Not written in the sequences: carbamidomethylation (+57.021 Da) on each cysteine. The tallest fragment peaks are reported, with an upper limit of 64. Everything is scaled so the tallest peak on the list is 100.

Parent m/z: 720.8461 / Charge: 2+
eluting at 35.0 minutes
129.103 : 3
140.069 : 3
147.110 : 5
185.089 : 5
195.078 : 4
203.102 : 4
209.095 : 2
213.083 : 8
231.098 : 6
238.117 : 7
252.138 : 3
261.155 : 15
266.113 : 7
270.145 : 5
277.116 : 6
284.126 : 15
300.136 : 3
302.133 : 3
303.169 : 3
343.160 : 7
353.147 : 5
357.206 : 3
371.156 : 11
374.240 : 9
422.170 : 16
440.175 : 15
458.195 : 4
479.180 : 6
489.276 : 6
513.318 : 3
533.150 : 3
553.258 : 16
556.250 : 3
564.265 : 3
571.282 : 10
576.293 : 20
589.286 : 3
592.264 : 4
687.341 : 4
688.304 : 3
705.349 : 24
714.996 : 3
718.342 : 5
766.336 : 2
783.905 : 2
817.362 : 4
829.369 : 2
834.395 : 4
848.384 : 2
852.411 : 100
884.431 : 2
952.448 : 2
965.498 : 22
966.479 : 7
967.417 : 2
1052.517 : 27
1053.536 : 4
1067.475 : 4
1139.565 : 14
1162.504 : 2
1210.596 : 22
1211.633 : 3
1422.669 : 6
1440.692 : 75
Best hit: ETASSIFESDINK (0.99)
Mods: none | Chemical formula: C61H97N15O25 | Monoisotopic mass: 1439.6780 Da | Backbone bonds with an ion: 11 of 12 | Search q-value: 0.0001
Annotation:
129.103 : 3 (y1-H2O)
140.069 : 3 (?)
147.110 : 5 (y1)
185.089 : 5 (?)
195.078 : 4 (?)
203.102 : 4 (a2)
209.095 : 2 (?)
213.083 : 8 (b2-H2O)
231.098 : 6 (b2)
238.117 : 7 (?)
252.138 : 3 (?)
261.155 : 15 (y2)
266.113 : 7 (?)
270.145 : 5 (?)
277.116 : 6 (int(FE))
284.126 : 15 (b3-H2O)
300.136 : 3 (?)
302.133 : 3 (b3)
303.169 : 3 (?)
343.160 : 7 (int(DIN))
353.147 : 5 (?)
357.206 : 3 (?)
371.156 : 11 (b4-H2O)
374.240 : 9 (y3)
422.170 : 16 (?)
440.175 : 15 (?)
458.195 : 4 (b5-H2O)
479.180 : 6 (int(FESD))
489.276 : 6 (y4)
513.318 : 3 (?)
533.150 : 3 (?)
553.258 : 16 (?)
556.250 : 3 (?)
564.265 : 3 (?)
571.282 : 10 (b6-H2O)
576.293 : 20 (y5)
589.286 : 3 (b6)
592.264 : 4 (?)
687.341 : 4 (y6-H2O)
688.304 : 3 (y6-NH3)
705.349 : 24 (y6)
714.996 : 3 (?)
718.342 : 5 (b7-H2O)
766.336 : 2 (?)
783.905 : 2 (?)
817.362 : 4 (?)
829.369 : 2 (?)
834.395 : 4 (y7-H2O)
848.384 : 2 (?)
852.411 : 100 (y7)
884.431 : 2 (?)
952.448 : 2 (?)
965.498 : 22 (y8)
966.479 : 7 (?)
967.417 : 2 (?)
1052.517 : 27 (y9)
1053.536 : 4 (?)
1067.475 : 4 (?)
1139.565 : 14 (y10)
1162.504 : 2 (b11-H2O)
1210.596 : 22 (y11)
1211.633 : 3 (?)
1422.669 : 6 (?)
1440.692 : 75 (prec)

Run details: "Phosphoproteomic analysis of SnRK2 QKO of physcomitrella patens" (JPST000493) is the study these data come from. Proteins were cut into peptides with trypsin. What were the spectra measured on? TripleTOF 5600.